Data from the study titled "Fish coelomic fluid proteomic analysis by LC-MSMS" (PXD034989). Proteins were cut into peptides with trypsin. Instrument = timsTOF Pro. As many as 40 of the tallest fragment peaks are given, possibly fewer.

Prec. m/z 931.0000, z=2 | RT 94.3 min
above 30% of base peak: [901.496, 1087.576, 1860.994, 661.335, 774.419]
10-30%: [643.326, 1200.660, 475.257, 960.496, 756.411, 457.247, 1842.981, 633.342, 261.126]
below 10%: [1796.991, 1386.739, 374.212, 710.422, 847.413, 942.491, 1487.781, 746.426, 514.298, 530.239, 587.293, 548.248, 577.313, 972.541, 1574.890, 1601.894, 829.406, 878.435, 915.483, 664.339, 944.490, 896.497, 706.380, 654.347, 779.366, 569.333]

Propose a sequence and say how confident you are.
IM(ox)LTWLWPVQDTITK (confidence 99%)

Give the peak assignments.
y8 (901.496); y9 (1087.576); precursor (1860.994); b5 (661.335); b6 (774.419); b5-H2O (643.326); y10 (1200.660); b4 (475.257); b7 (960.496); b6-H2O (756.411); b4-H2O (457.247); a5 (633.342); b2 (261.126); y11 (1386.739); b3 (374.212); b6-CH4SO (710.422); b7-H2O (942.491); y12 (1487.781); a6 (746.426); internal LTWL (514.298); internal TWLW (587.293); internal M(ox)LTW (548.248); y5 (577.313); b7-CH4SO (896.497); internal PVQDTI (654.347)

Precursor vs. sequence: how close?
The expected m/z is 931.0000, making the error -0.1 ppm.

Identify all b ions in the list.
b2, b3, b4, b5, b6 and b7.

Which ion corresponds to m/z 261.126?
m/z 261.126 is b2: the first 2 residues (IM), charge 1+.